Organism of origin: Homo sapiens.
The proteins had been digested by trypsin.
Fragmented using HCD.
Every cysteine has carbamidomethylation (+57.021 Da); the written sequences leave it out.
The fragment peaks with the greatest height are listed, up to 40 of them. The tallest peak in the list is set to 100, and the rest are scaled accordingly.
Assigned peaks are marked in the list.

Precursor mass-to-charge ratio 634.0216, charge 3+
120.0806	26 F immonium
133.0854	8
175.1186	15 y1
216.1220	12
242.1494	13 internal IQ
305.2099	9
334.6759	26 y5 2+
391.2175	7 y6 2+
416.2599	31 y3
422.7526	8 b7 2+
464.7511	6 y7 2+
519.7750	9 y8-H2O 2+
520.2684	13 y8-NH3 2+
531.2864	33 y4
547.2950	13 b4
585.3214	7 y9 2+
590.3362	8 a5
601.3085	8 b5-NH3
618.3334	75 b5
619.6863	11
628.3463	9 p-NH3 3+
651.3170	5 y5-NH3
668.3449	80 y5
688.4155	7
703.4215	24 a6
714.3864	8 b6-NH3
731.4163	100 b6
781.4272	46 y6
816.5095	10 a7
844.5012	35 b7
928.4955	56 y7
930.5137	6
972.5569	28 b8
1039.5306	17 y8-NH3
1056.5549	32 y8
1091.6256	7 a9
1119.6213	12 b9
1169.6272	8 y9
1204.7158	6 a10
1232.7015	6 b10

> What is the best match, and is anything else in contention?
(carb)-RLAYAIIQFLHDQLR
Posterior probability: 0.99

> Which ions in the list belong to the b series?
b4, b5, b6, b7, b8, b9 and b10.

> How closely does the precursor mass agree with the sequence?
A theoretical m/z of 634.0232 puts the error at -2.6 ppm.